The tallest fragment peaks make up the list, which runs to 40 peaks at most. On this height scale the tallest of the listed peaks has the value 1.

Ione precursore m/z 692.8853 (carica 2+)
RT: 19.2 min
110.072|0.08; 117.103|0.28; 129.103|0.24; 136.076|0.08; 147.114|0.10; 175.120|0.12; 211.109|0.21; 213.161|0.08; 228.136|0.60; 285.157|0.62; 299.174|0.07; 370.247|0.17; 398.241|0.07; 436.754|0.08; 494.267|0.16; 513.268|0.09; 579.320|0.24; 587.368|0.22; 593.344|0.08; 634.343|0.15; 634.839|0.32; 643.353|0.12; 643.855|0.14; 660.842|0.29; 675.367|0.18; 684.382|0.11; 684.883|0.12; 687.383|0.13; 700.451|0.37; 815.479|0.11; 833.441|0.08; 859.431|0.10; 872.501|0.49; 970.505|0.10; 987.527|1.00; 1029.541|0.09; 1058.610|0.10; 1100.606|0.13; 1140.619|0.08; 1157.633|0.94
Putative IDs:
1) VQGLN[+0.9840]GDIGNLRK, 0.99
Calculated mass: 1383.7470 Da
Error: +6.5 ppm
Cleavages seen: 9 of 12
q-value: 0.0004
Protein match: Uncharacterized protein (DVU_0851, Q72DS8)
Observed mass: 1383.756 Da
Order not shown by the fragments: G9-R12
Assignments: 129.103 is y1-H2O, 147.114 is y1, 211.109 is b2-NH3, 228.136 is b2, 285.157 is b3, 299.174 is internal QGL, 370.247 is a4, 398.241 is b4, 436.754 is y8^2+, 494.267 is y9^2+, 513.268 is b5, 579.320 is y11^2+, 587.368 is y5, 634.343 is y12-H2O^2+, 634.839 is y12-NH3^2+, 643.353 is y12^2+, 643.855 is y12^2+ isotope, 700.451 is y6, 815.479 is y7, 872.501 is y8, 970.505 is y9-NH3, 987.527 is y9, 1100.606 is y10, 1157.633 is y11

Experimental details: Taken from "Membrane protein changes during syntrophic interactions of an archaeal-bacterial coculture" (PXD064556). Species in the dataset: Nitratidesulfovibrio vulgaris str. Hildenborough and Methanococcus maripaludis S2. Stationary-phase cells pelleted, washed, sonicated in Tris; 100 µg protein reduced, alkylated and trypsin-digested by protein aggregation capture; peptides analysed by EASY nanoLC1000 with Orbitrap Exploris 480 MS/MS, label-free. The sample: material: whole cells; medium: CCMA medium, anaerobic, 37 °C; time: stationary phase. The proteins underwent trypsin digestion. Tandem mass spectra were obtained on Orbitrap Exploris 480 by means of HCD fragmentation.